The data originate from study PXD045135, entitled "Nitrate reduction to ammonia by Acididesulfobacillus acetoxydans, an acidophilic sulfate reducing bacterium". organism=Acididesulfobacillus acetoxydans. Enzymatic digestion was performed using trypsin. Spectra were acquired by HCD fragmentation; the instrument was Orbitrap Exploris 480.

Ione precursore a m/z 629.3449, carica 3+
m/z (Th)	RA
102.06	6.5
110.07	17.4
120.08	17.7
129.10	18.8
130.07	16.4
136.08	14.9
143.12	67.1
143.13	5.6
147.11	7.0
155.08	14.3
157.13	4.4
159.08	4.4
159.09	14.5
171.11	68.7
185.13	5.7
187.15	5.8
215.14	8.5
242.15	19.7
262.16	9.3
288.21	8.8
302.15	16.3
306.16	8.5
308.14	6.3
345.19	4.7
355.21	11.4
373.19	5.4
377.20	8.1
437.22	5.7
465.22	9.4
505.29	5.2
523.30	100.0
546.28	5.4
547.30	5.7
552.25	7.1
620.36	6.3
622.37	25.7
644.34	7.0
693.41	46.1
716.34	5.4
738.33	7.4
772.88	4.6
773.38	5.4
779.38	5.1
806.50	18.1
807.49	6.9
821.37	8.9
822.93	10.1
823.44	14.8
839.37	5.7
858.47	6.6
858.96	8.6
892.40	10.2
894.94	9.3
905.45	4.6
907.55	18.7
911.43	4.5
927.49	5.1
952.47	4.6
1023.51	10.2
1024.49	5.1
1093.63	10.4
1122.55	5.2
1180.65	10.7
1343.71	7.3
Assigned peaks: 110.07 (imm. H), 120.08 (imm. F), 129.10 (y1-H2O), 136.08 (imm. Y), 143.12 (a2), 147.11 (y1), 155.08 (internal PG), 157.13 (internal LA-CO), 159.09 (imm. W), 171.11 (b2), 185.13 (internal LA), 187.15 (internal TL-CO), 215.14 (internal TL), 242.15 (b3), 262.16 (y5(2+)), 302.15 (internal PGF), 306.16 (internal PAH), 355.21 (y3), 373.19 (internal APGF), 377.20 (internal PAHA), 465.22 (internal PGFY), 523.30 (y5), 552.25 (internal PGFYS), 622.37 (y6), 693.41 (y7), 738.33 (internal PGFYSW), 806.50 (y8), 822.93 (y15(2+)), 823.44 (y15(2+) 13C), 858.47 (y16(2+)), 858.96 (y16(2+) 13C), 907.55 (y9), 1093.63 (y10), 1180.65 (y11), 1343.71 (y12)
Ranking: {"AVAPGFYSWTLAVPAHAK": "almost certain"}
Mods: none | Chemical formula: C91H132N22O22 | Mass error: +12.8 ppm | Intensity explained: 77% | Protein match: Family 1 extracellular solute-binding protein (DEACI_1562, A0A8S0W7L6) | Stretches of unproven order: A1-V2, P4-F6, P14-A15, H16-A17